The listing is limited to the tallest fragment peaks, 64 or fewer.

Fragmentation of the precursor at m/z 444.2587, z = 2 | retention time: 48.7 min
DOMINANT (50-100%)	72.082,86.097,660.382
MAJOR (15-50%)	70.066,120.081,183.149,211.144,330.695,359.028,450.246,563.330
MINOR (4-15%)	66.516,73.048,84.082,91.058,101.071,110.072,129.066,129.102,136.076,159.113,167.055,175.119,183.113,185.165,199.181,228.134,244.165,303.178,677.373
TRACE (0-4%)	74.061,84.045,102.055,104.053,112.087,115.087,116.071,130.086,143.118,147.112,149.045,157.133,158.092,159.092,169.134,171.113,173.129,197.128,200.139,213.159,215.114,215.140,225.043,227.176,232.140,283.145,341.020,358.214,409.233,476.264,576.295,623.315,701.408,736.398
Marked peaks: 70.066 is P immonium, 72.082 is V immonium, 86.097 is L/I immonium, 101.071 is a2, 112.087 is R-NH3 immonium, 120.081 is F immonium, 129.066 is b2, 143.118 is internal-AV-CO, 158.092 is y1-NH3, 169.134 is internal-VP-CO, 171.113 is internal-AV, 175.119 is y1, 183.149 is internal-PL-CO, 197.128 is internal-VP, 200.139 is a3, 211.144 is internal-PL, 215.114 is y2-NH3, 228.134 is b3, 232.140 is y2, 303.178 is y3, 330.695 is y6 2+, 358.214 is internal-PLF, 450.246 is y4, 563.330 is y5, 660.382 is y6
Rank 1: GAVPLFAGR 99%
Modified residues: none | Elemental formula: C41H66N12O10 | Matched intensity: 71% | Observed mass: 886.503 Da

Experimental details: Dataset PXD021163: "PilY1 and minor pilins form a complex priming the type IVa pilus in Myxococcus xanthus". Species of origin: Myxococcus xanthus DK 1622. Protease: trypsin. Source instrument: Q Exactive.